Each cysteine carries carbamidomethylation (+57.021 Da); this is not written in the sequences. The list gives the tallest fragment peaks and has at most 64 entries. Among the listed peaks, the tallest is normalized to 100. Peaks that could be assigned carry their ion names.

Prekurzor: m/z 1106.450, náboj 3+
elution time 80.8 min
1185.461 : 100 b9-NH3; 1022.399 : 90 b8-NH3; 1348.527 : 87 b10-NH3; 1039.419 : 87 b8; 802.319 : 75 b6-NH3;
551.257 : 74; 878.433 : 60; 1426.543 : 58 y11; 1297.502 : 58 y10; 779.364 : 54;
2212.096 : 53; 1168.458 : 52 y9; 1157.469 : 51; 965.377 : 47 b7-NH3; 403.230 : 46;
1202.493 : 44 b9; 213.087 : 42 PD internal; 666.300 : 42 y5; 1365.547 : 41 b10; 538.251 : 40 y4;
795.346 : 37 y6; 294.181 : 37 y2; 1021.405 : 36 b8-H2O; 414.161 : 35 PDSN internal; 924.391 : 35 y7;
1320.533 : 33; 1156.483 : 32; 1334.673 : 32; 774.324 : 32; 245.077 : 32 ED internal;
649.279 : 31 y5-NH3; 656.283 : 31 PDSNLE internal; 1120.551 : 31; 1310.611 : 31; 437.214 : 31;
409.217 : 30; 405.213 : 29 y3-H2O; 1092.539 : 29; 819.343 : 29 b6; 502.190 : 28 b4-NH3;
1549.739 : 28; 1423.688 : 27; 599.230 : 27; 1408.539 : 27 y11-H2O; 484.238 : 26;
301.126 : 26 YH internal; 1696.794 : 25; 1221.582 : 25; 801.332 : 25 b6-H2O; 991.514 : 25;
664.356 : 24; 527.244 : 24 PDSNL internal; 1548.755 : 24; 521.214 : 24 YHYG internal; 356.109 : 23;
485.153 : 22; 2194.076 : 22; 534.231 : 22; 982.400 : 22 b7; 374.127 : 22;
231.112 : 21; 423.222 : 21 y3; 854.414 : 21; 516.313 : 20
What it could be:
1) QFDQYHYGYYPDSNLEEEDEEQDEFK | 99%
Modifications: none; Cleavages seen: 14 of 25; Protein: Uncharacterized protein (g.34836, A0A1B6EXP5); Position in protein: 50-75; Neutral mass: 3316.328 Da
Looks chimeric with: LGEHNIDVLEGNEQFINAAK, charge 2, m/z 1106.06; its peaks: y4 403.230, b4 437.214, y5 516.313, b5 551.257, b7 779.364, b8 878.433, b9 991.514

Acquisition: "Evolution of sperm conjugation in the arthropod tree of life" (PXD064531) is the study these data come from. Experimental condition: organism: Cuerna striata; material: spermatostyles (pooled from several males); extract: SDS-PAGE gel slice, in-gel tryptic digest; fraction: gel slice 4. The protease used was trypsin. The instrument was Orbitrap Fusion Lumos.